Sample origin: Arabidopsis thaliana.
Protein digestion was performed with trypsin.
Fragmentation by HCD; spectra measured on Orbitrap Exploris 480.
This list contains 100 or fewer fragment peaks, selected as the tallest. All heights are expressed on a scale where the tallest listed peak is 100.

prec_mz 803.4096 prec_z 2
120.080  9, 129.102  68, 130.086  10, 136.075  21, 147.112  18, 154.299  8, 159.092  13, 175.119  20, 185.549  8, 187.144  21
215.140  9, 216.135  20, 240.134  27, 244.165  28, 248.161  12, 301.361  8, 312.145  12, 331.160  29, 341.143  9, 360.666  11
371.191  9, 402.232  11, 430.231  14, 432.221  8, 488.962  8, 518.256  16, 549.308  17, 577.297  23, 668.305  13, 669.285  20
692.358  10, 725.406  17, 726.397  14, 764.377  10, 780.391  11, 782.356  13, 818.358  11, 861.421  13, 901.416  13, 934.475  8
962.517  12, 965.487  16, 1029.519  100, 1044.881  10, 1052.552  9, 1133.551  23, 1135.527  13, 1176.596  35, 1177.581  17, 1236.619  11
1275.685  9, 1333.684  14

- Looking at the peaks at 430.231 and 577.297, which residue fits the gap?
  Delta = 147.066; match: phenylalanine (F) (residue mass 147.068).

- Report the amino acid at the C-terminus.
  K, lysine.

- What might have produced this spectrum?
  SKDVFPAGDQAEITK, probability 99%

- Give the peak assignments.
  y10 (1029.519), y1-H2O (129.102), y11 (1176.596), b3 (331.160), b5 (577.297), b2 (216.135), y1 (147.112), b4 (430.231), y8 (861.421), y2 (248.161), a4 (402.232), y1-NH3 (130.086), immonium F (120.080), PAGD internal (341.143)

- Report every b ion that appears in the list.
  b2, b3, b4 and b5.

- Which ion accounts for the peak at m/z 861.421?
  Assignment for m/z 861.421: y8, i.e. the last 8 residues (GDQAEITK), charge 1+.

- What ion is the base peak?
  m/z: 1029.519 | Ion: y10 | Description: the last 10 residues (PAGDQAEITK), charge 1+

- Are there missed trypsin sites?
  No cut occurred after K2, so the count is 1.